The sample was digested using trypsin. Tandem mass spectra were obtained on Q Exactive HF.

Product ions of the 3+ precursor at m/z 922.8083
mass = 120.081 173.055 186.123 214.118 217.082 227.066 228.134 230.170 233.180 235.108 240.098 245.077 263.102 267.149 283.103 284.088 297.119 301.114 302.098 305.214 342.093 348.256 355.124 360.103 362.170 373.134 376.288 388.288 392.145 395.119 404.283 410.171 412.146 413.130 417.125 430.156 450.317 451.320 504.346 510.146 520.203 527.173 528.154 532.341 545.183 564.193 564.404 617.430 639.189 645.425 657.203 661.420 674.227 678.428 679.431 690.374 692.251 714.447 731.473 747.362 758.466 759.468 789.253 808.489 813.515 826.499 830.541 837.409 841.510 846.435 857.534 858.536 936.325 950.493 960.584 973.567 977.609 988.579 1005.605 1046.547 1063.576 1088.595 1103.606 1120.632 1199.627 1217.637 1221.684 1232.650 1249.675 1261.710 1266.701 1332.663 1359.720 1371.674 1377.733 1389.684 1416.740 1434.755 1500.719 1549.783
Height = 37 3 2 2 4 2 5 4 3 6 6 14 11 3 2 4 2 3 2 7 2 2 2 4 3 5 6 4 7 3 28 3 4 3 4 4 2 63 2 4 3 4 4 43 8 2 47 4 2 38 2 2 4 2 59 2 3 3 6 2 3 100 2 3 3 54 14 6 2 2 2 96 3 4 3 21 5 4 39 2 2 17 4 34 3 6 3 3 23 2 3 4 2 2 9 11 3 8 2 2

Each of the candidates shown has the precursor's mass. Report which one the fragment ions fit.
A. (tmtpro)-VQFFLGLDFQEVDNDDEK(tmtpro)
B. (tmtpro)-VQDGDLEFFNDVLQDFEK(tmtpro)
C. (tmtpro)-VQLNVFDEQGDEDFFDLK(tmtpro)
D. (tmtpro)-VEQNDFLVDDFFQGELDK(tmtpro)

Option C.

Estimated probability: 0.99
What each peak is: Imm-F (120.081); internal-GD (173.055); internal-NV-CO (186.123); internal-NV (214.118); internal-DE-CO (217.082); internal-DE-H2O (227.066); internal-LN (228.134); internal-FD-CO (235.108); internal-DE (245.077); internal-FD (263.102); internal-GDE-H2O (284.088); internal-QGD (301.114); internal-GDE (302.098); cleaved tag (305.214); internal-DED-H2O (342.093); internal-DEQ-H2O (355.124); internal-DED (360.103); internal-VFD (362.170); internal-DEQ (373.134); a1 (376.288); internal-FDE (392.145); b1 (404.283); internal-DFF (410.171); internal-GDED (417.125); internal-DEQG (430.156); y1 (451.320); a2 (504.346); internal-FDEQ (520.203); b2 (532.341); y2 (564.404); a3 (617.430); b3 (645.425); y3-H2O (661.420); y3 (679.431); a4 (731.473); b4 (759.468); y4-H2O (808.489); y4 (826.499); a5 (830.541); b5-NH3 (841.510); b5 (858.536); y5 (973.567); a6 (977.609); b6-NH3 (988.579); b6 (1005.605); y6 (1088.595); b7-NH3 (1103.606); b7 (1120.632); y7-H2O (1199.627); y7 (1217.637); a8 (1221.684); b8-NH3 (1232.650); b8 (1249.675); y8 (1332.663); b9-H2O (1359.720); y9-H2O (1371.674); b9 (1377.733); y9 (1389.684); b10-H2O (1416.740); b10 (1434.755); y10-NH3 (1500.719); b11 (1549.783)